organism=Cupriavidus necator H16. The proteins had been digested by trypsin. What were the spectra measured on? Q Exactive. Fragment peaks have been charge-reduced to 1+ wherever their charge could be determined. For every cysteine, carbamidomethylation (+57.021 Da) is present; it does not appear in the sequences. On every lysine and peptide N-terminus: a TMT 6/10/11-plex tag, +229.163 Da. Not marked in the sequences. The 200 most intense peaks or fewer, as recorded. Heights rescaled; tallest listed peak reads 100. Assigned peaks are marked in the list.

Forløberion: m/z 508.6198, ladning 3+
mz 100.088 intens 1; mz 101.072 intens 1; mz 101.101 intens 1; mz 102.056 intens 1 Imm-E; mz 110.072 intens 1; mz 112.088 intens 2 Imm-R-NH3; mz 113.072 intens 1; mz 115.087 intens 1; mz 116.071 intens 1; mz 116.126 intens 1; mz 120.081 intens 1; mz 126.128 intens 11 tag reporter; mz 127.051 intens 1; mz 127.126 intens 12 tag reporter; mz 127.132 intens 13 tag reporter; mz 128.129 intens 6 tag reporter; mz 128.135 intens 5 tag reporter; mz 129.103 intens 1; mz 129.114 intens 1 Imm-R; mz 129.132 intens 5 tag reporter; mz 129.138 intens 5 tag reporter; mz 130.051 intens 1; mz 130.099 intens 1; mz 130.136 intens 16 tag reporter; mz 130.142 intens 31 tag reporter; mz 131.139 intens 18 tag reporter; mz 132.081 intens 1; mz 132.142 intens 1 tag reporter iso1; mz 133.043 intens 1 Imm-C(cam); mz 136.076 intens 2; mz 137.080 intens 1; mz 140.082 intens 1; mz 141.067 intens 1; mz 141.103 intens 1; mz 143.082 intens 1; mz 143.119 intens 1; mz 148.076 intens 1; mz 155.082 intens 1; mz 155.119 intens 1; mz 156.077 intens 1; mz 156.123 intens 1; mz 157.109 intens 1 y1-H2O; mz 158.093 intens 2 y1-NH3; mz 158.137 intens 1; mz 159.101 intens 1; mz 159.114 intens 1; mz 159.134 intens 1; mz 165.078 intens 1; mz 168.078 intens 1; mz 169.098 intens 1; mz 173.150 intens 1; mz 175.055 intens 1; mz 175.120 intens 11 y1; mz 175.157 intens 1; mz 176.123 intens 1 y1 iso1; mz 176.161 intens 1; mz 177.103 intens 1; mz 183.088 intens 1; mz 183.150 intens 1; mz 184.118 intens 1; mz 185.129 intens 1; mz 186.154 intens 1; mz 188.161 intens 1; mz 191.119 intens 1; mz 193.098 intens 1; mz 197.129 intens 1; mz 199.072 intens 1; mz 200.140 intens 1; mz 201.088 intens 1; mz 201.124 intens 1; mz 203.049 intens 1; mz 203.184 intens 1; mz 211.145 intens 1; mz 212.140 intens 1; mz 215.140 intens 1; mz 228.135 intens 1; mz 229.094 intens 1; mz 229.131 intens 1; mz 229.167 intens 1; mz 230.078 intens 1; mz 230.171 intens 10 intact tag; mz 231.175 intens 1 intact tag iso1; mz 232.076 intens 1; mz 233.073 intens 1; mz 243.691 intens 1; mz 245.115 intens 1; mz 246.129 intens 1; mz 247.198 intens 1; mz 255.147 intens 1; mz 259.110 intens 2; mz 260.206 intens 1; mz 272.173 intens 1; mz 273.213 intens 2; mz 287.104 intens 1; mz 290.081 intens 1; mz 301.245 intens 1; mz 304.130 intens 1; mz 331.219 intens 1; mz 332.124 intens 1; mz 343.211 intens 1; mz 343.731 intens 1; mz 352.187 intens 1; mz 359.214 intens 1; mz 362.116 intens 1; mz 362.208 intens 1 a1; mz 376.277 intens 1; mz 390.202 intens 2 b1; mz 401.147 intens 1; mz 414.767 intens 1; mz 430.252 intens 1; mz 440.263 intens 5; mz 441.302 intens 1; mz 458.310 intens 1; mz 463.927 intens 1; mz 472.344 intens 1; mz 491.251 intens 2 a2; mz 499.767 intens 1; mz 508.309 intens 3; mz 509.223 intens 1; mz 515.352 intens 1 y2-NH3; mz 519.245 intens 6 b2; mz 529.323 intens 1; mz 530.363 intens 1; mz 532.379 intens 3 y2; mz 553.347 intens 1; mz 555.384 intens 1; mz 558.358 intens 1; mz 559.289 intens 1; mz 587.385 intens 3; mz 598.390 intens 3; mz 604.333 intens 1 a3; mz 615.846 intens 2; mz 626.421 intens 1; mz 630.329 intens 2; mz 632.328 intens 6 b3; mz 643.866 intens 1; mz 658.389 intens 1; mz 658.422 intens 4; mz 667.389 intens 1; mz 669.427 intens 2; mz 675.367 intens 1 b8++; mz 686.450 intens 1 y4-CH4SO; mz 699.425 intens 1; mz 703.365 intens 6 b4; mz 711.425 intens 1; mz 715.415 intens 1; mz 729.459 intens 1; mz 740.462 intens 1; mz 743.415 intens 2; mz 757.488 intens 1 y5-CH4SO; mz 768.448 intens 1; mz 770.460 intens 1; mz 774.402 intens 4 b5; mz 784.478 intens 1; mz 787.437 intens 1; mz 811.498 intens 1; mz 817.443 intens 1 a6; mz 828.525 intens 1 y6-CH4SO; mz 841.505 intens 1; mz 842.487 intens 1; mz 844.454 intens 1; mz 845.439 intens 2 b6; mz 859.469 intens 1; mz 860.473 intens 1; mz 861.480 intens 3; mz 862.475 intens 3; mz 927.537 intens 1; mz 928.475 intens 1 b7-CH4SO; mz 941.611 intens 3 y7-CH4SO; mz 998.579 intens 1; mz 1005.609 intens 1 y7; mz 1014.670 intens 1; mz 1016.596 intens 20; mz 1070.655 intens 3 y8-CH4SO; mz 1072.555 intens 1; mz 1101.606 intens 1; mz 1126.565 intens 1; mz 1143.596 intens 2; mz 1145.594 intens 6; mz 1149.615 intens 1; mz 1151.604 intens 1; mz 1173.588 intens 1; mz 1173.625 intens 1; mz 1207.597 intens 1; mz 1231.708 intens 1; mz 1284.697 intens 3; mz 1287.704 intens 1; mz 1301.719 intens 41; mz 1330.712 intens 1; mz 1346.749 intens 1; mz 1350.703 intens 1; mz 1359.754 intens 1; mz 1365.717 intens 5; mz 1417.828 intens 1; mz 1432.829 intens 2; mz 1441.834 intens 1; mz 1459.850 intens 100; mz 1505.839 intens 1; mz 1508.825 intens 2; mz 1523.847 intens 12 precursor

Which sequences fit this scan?
1) CELAAAM[+15.9949]KR (0.99)

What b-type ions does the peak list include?
b1, b2, b3, b4, b5, b6 and b8.

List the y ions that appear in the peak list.
y1, y2 and y7.